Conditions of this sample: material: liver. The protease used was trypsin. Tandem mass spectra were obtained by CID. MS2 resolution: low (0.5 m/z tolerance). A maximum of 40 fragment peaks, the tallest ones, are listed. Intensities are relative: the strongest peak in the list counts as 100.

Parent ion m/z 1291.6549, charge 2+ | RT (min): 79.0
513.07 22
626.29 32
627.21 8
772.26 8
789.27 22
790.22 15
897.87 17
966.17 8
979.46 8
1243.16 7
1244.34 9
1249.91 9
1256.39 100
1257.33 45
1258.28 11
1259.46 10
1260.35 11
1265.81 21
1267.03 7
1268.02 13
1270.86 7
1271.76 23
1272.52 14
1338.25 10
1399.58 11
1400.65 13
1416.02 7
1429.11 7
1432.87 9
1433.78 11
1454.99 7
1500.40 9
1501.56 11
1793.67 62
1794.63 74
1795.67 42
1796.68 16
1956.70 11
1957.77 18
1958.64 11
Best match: (cam)-VDIAGIYPPVTTPFTATAEVDYGK [very weak]
Precursor neutral mass: 2581.295 Da
Fragment ions:
1794.63	y17 isotope
1793.67	y17
626.29	b6
513.07	b5
789.27	b7
897.87	y17++
790.22	b7 isotope
1956.70	y18
1399.58	y13
1500.40	y14
772.26	b7-NH3
627.21	b6 isotope
979.46	y18++